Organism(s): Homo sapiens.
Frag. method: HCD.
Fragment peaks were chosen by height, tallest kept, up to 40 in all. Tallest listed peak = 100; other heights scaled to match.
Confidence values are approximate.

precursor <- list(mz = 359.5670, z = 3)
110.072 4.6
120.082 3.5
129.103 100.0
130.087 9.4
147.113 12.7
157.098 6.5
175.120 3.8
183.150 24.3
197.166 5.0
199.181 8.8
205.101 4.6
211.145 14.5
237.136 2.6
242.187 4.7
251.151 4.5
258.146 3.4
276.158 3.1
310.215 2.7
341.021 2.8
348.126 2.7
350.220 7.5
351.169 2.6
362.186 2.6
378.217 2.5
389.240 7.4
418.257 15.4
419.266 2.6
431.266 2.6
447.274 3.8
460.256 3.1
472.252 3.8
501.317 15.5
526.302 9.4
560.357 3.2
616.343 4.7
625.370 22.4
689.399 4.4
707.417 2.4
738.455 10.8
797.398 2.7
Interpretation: LKPLVHLEK
P(correct): 99%
Modifications: none; Molecular formula: C51H89N13O12; Error: +3.5 ppm; Cleavages seen: 7 of 8; From protein: Mediator of RNA polymerase II transcription subunit 18 (MED18, Q9BUE0); Organism: Homo sapiens; Residues whose order the peaks leave open: L1-K2
Labelled peaks: 110.072 H immonium, 129.103 y1-H2O, 130.087 y1-NH3, 147.113 y1, 242.187 b2, 258.146 y2-H2O, 276.158 y2, 310.215 int(PLV), 350.220 int(LVH), 389.240 y3, 418.257 y7++, 447.274 int(PLVH), 526.302 y4, 560.357 int(PLVHL), 625.370 y5, 689.399 int(PLVHLE), 738.455 y6